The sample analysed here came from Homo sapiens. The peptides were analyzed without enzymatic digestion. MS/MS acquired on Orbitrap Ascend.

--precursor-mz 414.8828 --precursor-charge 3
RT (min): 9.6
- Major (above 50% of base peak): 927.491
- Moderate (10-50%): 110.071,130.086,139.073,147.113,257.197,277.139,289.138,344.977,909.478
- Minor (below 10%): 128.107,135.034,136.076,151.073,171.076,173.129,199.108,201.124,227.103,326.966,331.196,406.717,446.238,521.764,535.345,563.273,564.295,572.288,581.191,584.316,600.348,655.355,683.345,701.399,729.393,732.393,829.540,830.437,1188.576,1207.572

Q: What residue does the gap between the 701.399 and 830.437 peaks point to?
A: The peaks are 129.038 apart, matching glutamate (E) with residue mass 129.043.

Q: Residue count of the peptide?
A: 11 residues long.

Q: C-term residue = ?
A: Lysine [K].

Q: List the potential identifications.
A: VTDPETHKSTK
Confidence in the match: 0.99

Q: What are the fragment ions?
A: y1 +K (147.113); y5 (600.348); y6 +T (701.399); y7 +E (830.437); y8 +P (927.491); y9^2 +D (521.764); y10^2 +T (572.288); b2 +VT (201.124); y1-NH3 (130.086); y7-H2O^2 (406.717); y8-H2O (909.478); a2 (173.129); int. PE-CO (199.108); int. PE (227.103); immonium H (110.071)